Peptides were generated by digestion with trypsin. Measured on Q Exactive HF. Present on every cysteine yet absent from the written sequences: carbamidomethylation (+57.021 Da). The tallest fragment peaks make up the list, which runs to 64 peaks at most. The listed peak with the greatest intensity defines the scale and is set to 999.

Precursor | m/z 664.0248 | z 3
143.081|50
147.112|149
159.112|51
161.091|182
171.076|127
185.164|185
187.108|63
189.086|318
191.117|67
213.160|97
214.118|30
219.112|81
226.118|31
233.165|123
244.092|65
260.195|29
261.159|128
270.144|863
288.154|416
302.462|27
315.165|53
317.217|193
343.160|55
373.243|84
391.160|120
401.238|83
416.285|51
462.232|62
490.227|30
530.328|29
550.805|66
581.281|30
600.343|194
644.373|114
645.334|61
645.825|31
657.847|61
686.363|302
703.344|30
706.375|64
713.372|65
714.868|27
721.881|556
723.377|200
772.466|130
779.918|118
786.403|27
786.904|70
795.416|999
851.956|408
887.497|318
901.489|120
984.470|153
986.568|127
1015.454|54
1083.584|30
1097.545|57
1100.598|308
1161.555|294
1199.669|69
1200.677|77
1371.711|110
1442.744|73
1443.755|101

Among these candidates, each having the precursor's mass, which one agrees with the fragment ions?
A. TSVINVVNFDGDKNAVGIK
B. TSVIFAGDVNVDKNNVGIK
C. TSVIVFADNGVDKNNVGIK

The peptide is TSVIFAGDVNVDKNNVGIK (B). Matched b and y ion counts: 11 for A, 25 for B and 16 for C.

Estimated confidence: confident
Labelled peaks: [(147.11, "y1"), (159.11, "y3++"), (161.09, "a2"), (171.08, "b2-H2O"), (185.16, "internal VI-CO"), (187.11, "internal SV"), (189.09, "b2"), (191.12, "internal FA-CO"), (213.16, "internal VI"), (214.12, "internal VN"), (219.11, "internal FA"), (233.17, "internal IF-CO"), (244.09, "internal AGD"), (260.20, "y2"), (261.16, "internal IF"), (270.14, "b3-H2O"), (288.15, "b3"), (317.22, "y3"), (343.16, "internal AGDV"), (373.24, "a4"), (391.16, "internal FAGD"), (401.24, "b4"), (416.29, "y4"), (530.33, "y5"), (550.81, "y10++"), (600.34, "y11++"), (644.37, "y6"), (657.85, "y12++"), (686.36, "y13++"), (713.37, "y14-NH3++"), (721.88, "y14++"), (772.47, "y7"), (786.40, "y15-H2O++"), (786.90, "y15-NH3++"), (795.42, "y15++"), (851.96, "y16++"), (887.50, "y8"), (901.49, "y17++"), (986.57, "y9"), (1083.58, "y10-NH3"), (1100.60, "y10"), (1199.67, "y11"), (1200.68, "y11 isotope"), (1371.71, "y13"), (1442.74, "y14"), (1443.76, "y14 isotope")]